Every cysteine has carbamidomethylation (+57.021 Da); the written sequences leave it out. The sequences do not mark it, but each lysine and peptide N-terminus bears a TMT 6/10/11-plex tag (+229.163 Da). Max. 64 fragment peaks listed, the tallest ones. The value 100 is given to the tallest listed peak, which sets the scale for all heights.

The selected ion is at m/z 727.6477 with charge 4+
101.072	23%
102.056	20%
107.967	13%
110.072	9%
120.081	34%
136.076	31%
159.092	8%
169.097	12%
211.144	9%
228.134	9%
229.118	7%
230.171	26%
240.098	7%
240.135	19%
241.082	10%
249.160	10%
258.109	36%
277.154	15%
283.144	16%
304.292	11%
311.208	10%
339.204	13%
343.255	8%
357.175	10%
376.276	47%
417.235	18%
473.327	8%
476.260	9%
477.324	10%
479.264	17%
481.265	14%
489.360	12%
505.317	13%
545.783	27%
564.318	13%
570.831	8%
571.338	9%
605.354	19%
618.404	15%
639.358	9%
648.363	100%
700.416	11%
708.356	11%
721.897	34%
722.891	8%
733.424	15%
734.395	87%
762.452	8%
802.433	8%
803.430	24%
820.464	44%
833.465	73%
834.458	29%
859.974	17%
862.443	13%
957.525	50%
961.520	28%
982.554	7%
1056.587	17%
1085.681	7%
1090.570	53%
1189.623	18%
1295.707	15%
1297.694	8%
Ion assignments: imm(Q) 101.072 | imm(E) 102.056 | imm(H) 110.072 | imm(F) 120.081 | imm(Y) 136.076 | PA internal 169.097 | VQ internal 228.134 | EV internal 229.118 | intact tag 230.171 | QE-H2O internal 240.098 | PAA internal 240.135 | IY-CO internal 249.160 | QE internal 258.109 | IY internal 277.154 | PAAV internal 339.204 | b1 343.255 | EVQ internal 357.175 | y1 376.276 | PAAVH internal 476.260 | y6²⁺ 479.264 | y2 505.317 | y8²⁺ 564.318 | b3 605.354 | y3 618.404 | y10-H2O²⁺ 639.358 | y10²⁺ 648.363 | y11²⁺ 721.897 | y4 733.424 | b4 734.395 | y12²⁺ 803.430 | y5 820.464 | b5 833.465 | y13²⁺ 859.974 | y6 957.525 | b6 961.520 | y7 1056.587 | b7 1090.570 | b8 1189.623 | y10 1295.707
Proposed sequence: LFDEVQEVIYFPAAVHSDLEK
Confidence: confident
Calculated mass: 2906.5472 Da
Precursor mass error: +5.0 ppm
Matched intensity: 77%
Cleavages seen: 18 of 20
Protein match: Secernin 3 (Scrn3, A0A0G2K189)
Residues: 30-50
Protein's organism: Rattus norvegicus

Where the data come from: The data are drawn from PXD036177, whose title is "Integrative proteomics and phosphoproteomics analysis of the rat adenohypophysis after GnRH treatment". The sample originates from Rattus norvegicus. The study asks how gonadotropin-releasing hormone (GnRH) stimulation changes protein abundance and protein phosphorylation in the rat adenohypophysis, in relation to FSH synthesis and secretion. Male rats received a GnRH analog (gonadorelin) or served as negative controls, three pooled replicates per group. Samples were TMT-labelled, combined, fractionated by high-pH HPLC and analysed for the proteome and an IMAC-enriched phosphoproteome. The proteins were cleaved with trypsin. The fragmentation method was HCD, and the measurements were made on Q Exactive HF.